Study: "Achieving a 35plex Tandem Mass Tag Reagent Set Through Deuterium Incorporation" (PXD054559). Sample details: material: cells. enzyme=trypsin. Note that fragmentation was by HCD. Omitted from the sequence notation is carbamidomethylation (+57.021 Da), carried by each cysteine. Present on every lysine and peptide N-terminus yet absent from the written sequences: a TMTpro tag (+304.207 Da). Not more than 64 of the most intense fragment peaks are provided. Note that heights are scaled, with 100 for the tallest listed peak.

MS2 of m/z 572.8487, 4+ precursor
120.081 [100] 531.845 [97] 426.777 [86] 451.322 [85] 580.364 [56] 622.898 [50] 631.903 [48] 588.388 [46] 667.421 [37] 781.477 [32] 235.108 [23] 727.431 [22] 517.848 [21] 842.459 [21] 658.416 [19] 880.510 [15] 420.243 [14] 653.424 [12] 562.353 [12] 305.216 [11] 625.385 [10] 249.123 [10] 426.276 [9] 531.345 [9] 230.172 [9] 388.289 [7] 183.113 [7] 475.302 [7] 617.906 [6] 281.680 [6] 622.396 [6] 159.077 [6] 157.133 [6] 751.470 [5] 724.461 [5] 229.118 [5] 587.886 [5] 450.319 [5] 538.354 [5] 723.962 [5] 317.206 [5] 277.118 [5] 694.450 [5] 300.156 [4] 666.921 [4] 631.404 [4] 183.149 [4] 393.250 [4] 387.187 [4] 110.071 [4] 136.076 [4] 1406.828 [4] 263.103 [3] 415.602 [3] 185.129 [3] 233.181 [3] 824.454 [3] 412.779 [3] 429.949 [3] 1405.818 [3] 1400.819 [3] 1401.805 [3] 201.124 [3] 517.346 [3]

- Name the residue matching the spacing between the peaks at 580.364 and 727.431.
  The interval measures 147.067 and matches phenylalanine (F), residue mass 147.068.

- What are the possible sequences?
    DKPLLSALDFEK 99%

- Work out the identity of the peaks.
  y1	451.322
y2	580.364
y3	727.431
y4	842.459
b1	420.243
b2^2	426.777
b3^2	475.302
b4^2	531.845
b5^2	588.388
b6^2	631.903
b7^2	667.421
b8^2	723.962
b9^2	781.477
y2-H2O	562.353
y2-H2O^2	281.680
y4-H2O	824.454
b6-H2O^2	622.898
b7-H2O^2	658.416
int. AL-CO	157.133
int. SA	159.077
int. LS-H2O	183.113
int. AL	185.129
int. LS	201.124
int. LD	229.118
int. DF-CO	235.108
int. FE-CO	249.123
int. DF	263.103
int. FE	277.118
int. ALD	300.156
int. SALD	387.187
imm. F	120.081
cleaved tag	305.216
b8^2 13C	724.461

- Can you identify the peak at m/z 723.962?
  m/z 723.962: b8^2, the first 8 residues (DKPLLSAL), charge 2+.